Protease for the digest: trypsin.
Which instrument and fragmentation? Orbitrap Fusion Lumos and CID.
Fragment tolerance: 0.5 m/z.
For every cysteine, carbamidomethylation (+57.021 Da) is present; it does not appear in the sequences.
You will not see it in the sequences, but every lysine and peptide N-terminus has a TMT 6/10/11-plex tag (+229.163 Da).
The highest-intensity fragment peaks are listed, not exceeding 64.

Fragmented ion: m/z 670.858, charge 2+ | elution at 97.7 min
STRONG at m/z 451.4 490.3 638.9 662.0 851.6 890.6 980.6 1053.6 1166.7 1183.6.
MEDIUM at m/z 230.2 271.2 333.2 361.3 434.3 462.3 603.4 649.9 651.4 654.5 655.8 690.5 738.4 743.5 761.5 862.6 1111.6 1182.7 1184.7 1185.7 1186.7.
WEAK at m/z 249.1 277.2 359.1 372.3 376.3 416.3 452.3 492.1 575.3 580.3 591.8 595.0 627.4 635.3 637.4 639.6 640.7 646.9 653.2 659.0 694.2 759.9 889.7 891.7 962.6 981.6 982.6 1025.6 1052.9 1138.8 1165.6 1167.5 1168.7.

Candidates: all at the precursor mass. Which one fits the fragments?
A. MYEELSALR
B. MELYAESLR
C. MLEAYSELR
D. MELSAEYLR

Choose D, MELSAEYLR. Number of matched b and y ions: 8 for A, 9 for B, 8 for C and 14 for D.

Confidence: confident
Matched peaks: 271.2 is y2-NH3; 361.3 is b1; 434.3 is y3-NH3; 451.4 is y3; 452.3 is y3 M+1; 462.3 is a2; 490.3 is b2; 603.4 is b3; 651.4 is y5; 662.0 is prec-H2O^2; 690.5 is b4; 738.4 is y6; 743.5 is b5-H2O; 761.5 is b5; 851.6 is y7; 862.6 is a6; 890.6 is b6; 891.7 is b6 M+1; 962.6 is y8-H2O; 980.6 is y8; 981.6 is y8 M+1; 1025.6 is a7; 1053.6 is b7; 1166.7 is b8; 1167.5 is b8 M+1